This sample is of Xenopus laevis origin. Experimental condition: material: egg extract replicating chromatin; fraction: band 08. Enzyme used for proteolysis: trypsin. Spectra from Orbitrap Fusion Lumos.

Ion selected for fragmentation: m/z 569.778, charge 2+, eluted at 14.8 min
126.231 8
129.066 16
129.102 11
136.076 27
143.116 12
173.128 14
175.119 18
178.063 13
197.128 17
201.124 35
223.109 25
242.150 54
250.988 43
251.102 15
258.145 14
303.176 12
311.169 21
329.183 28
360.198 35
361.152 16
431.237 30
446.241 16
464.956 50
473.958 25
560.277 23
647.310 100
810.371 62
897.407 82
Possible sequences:
  AGLSYSEAGQR (99%)
Modifications: none; Theoretical neutral mass: 1137.5415 Da; Explained intensity: 74%; Cleavages seen: 9 of 10; Precursor neutral mass: 1137.541 Da; Stretches of unproven order: A1-G2
Peak annotations:
| m/z | ion |
|---|---|
| 647.31 | y6 |
| 897.41 | y8 |
| 810.37 | y7 |
| 242.15 | b3 |
| 201.12 | int. LS |
| 360.20 | y3 |
| 431.24 | y4 |
| 329.18 | b4 |
| 136.08 | imm(Y) |
| 223.11 | int. SY-CO |
| 560.28 | y5 |
| 311.17 | b4-H2O |
| 175.12 | y1 |
| 129.07 | b2 |
| 251.10 | int. SY |
| 258.15 | int. GLS |
| 173.13 | int. LS-CO |
| 303.18 | y2 |